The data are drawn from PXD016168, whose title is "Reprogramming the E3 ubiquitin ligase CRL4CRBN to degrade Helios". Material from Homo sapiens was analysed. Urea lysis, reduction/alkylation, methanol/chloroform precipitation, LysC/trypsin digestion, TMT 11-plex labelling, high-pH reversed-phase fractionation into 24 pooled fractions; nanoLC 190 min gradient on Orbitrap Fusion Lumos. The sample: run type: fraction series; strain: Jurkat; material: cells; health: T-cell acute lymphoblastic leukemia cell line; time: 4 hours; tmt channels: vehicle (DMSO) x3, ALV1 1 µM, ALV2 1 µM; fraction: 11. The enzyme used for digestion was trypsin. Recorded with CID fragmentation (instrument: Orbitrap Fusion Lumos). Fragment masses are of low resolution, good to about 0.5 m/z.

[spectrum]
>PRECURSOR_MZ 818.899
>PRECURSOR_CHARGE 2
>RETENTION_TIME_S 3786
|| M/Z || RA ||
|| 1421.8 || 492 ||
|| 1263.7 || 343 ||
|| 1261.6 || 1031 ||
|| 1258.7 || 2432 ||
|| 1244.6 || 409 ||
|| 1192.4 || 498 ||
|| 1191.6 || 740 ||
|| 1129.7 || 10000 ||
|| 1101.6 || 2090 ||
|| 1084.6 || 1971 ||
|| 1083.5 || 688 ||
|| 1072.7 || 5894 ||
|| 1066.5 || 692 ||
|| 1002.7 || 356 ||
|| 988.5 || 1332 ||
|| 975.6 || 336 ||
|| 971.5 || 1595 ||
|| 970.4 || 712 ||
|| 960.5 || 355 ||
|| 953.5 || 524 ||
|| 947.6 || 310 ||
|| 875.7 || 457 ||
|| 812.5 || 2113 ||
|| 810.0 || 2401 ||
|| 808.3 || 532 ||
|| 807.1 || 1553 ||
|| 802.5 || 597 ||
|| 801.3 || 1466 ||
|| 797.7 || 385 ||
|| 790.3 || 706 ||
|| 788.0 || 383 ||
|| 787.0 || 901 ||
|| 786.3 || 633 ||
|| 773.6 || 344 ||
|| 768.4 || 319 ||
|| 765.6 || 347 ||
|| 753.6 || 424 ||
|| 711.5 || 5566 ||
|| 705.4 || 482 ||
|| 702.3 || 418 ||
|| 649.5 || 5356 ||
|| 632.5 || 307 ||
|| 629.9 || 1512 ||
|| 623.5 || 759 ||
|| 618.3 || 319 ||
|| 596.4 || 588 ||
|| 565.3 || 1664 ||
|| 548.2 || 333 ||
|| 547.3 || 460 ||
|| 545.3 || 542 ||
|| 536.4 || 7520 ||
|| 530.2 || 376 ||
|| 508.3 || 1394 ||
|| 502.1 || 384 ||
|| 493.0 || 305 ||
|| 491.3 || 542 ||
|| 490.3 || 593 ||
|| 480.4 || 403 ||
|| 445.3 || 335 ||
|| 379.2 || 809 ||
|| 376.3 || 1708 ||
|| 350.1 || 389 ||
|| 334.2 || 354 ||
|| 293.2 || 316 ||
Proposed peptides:
  TNYEGPYYIC[Carbamidomethyl]K[TMT6plex] (prob. 99%)
Modifications: carbamidomethylation on C10 and a TMT 6/10/11-plex tag on K11
Molecular formula: C72[13C]4H110N15[15N]O22S
Monoisotopic mass: 1635.7806 Da
Share of listed intensity explained: 77%
Bond coverage: 10 of 10
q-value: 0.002
Protein match: Zinc finger CCCH domain-containing protein 7A (ZC3H7A, Q8IWR0)
Position in protein: 497-507
Taxon: Homo sapiens
Observed mass: 1635.783 Da
Peak assignments: 376.3 -> y1, 379.2 -> b3, 480.4 -> a4, 490.3 -> b4-H2O, 508.3 -> b4, 536.4 -> y2, 547.3 -> b5-H2O, 565.3 -> b5, 629.9 -> y8(2+), 632.5 -> y3-NH3, 649.5 -> y3, 711.5 -> y9(2+), 768.4 -> y10(2+), 810.0 -> p-H2O(2+), 812.5 -> y4, 960.5 -> a8, 970.4 -> b8-H2O, 971.5 -> b8-NH3, 975.6 -> y5, 988.5 -> b8, 1072.7 -> y6, 1083.5 -> b9-H2O, 1084.6 -> b9-NH3, 1101.6 -> b9, 1129.7 -> y7, 1244.6 -> b10-NH3, 1258.7 -> y8, 1261.6 -> b10, 1421.8 -> y9